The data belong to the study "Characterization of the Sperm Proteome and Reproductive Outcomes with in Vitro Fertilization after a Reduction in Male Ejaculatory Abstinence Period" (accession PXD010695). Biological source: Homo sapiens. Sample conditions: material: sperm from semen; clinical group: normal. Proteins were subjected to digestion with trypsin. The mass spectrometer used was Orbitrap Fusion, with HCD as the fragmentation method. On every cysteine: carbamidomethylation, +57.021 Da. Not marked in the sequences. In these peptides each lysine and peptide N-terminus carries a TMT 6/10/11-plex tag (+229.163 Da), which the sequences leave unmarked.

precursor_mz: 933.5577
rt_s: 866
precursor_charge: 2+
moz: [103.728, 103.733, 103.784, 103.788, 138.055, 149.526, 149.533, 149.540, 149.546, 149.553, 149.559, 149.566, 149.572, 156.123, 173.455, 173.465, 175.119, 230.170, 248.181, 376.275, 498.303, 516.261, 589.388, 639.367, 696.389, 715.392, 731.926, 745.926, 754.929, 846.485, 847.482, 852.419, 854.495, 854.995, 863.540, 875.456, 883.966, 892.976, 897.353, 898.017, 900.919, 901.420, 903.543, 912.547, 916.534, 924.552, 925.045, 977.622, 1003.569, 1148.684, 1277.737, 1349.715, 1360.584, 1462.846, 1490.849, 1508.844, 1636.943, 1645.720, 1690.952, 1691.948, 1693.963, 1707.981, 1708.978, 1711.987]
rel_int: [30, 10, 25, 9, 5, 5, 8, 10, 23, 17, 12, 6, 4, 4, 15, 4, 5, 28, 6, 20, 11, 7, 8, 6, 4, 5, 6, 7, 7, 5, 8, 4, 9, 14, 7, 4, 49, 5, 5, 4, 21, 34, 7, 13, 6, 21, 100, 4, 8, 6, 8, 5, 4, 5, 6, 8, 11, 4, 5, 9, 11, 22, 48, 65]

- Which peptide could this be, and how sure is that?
  FKEREENVK
Reliability: firm

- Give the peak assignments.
  925.045: parent-NH3²⁺
230.170: intact tag
924.552: parent-H2O²⁺
376.275: y1
1003.569: y6
847.482: y5
589.388: y3
1277.737: b6
863.540: b3
745.926: b8²⁺
639.367: b6²⁺
1148.684: b5
1490.849: b8
1462.846: a8
696.389: b7²⁺

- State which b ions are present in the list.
  b3, b5, b6, b7 and b8.

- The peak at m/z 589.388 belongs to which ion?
  You are looking at y3 at m/z 589.388, which corresponds to the last 3 residues (NVK), charge 1+.

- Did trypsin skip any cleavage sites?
  Total missed: 2 (after K2 and R4).